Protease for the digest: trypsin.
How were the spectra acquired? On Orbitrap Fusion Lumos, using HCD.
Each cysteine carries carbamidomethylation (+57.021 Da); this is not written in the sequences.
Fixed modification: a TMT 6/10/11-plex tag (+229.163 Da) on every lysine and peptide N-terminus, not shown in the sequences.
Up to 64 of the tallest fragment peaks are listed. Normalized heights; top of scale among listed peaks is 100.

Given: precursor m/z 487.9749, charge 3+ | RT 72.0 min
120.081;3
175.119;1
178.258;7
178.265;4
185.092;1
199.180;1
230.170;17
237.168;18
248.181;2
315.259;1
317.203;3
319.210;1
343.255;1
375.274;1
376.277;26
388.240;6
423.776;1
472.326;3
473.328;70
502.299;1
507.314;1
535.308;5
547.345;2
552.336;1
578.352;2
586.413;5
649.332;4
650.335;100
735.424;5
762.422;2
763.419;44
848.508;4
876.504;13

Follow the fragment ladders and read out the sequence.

The precursor appears at m/z 487.9749 with charge 3+; its neutral mass is 1460.903 Da.

The y series is read from the C-terminus and starts from water plus a proton (19.018):
y1 376.277: +357.259 = K(+229.16)
y2 473.328: +97.051 = P
y3 586.413: +113.085 = L/I
End of the y ladder to MH+: 875.50 = unidentified residues

With a proton (1.007) as the starting point, the b ladder from the N-terminus reads:
b1 317.203: +316.196 = S with the terminal +229.16
b2 388.240: +71.037 = A
b3 535.308: +147.068 = F
b4 650.335: +115.027 = D
b5 763.419: +113.084 = L/I
b6 876.504: +113.085 = L/I
MH+ less water exceeds the last b ion by 567.40, corresponding to unidentified residues

The peptide matched here is SAFDLLLPK; its mass is calculated as 1460.901 Da. Caveat: nothing in these steps tells L from I.

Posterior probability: 99%
Peak identities: 120.08 is imm(F), 230.17 is cleaved tag, 237.17 is y2++, 317.20 is b1, 376.28 is y1, 388.24 is b2, 473.33 is y2, 507.31 is a3, 535.31 is b3, 586.41 is y3, 650.34 is b4, 735.42 is a5, 763.42 is b5, 848.51 is a6, 876.50 is b6